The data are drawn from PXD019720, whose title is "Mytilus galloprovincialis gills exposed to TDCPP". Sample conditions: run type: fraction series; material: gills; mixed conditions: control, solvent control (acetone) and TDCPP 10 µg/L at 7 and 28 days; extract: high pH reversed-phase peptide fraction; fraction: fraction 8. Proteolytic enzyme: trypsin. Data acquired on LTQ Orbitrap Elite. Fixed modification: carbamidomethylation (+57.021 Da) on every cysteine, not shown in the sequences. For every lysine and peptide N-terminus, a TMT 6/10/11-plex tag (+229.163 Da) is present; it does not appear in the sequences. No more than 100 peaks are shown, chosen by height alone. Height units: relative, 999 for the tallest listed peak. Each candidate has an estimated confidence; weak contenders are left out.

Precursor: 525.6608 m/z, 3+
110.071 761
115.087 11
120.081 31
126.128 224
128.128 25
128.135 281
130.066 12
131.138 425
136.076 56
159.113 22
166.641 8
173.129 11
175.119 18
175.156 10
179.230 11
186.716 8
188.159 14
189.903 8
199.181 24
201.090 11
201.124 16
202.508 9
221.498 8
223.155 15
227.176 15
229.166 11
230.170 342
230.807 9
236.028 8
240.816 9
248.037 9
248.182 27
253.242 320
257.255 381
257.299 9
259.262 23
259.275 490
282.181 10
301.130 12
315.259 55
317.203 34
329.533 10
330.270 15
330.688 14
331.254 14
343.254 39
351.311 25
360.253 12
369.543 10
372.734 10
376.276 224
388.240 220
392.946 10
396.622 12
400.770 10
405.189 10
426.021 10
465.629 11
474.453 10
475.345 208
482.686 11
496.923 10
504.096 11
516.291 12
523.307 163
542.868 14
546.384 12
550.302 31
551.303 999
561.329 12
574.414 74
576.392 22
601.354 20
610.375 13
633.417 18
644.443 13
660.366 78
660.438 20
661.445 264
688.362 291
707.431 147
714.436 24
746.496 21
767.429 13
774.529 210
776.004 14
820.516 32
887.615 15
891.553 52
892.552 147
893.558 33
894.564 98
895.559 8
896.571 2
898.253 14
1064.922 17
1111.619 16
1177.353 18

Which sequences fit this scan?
{"SAYHLLSVVK": 0.99}

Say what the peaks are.
- b3, 551.303
- Imm-H, 110.071
- reporter, 131.138
- tag ion, 230.170
- b4, 688.362
- reporter, 128.135
- y4, 661.445
- reporter, 126.128
- y1, 376.276
- b2, 388.240
- y5, 774.529
- y2, 475.345
- a3, 523.307
- a4, 660.366
- y3, 574.414
- Imm-Y, 136.076
- b1, 317.203
- reporter, 128.128
- int LL-28, 199.181
- int LS, 201.124
- int LL, 227.176
- y6, 887.615
- int YH, 301.130
- int LS-28, 173.129